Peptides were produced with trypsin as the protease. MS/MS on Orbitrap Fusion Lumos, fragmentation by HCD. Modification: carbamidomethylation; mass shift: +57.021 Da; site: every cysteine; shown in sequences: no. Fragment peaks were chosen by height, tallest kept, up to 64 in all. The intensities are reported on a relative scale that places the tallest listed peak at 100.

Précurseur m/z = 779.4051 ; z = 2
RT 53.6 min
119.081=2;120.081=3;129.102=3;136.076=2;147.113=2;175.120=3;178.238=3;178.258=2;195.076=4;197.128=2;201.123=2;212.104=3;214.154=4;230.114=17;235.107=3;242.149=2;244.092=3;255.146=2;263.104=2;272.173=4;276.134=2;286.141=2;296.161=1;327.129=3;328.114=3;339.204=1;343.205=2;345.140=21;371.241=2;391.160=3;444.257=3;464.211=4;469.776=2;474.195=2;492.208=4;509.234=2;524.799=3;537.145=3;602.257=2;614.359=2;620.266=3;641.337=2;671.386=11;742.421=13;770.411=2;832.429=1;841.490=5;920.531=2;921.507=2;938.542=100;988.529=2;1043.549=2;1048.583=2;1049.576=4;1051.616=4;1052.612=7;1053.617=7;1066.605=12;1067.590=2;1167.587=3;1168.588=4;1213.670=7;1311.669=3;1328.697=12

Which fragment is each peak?
y1 = 175.12, y2 = 272.17, y3 = 343.21, y4 = 444.26, y6 = 614.36, y7 = 671.39, y8 = 742.42, y9 = 841.49, y10 = 938.54, y10++ = 469.78, y11 = 1066.61, y12 = 1213.67, y13 = 1328.70, b2 = 230.11, b3 = 345.14, b4 = 492.21, b5 = 620.27, y2-NH3 = 255.15, y10-H2O = 920.53, y10-NH3 = 921.51, y11-H2O = 1048.58, y11-NH3 = 1049.58, y11-H2O++ = 524.80, y13-NH3 = 1311.67, b2-H2O = 212.10, b3-H2O = 327.13, b3-NH3 = 328.11, b4-H2O = 474.20, b5-H2O = 602.26, a4 = 464.21, int(PV) = 197.13, int(DF-CO) = 235.11, int(QD) = 244.09, int(DF) = 263.10, int(FQ) = 276.13, int(QDF) = 391.16, immonium F = 120.08

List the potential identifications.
{"TQDFQPVAGGITAPR": "firm, 99%"}

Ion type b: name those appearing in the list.
b2, b3, b4 and b5.

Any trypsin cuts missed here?
Zero.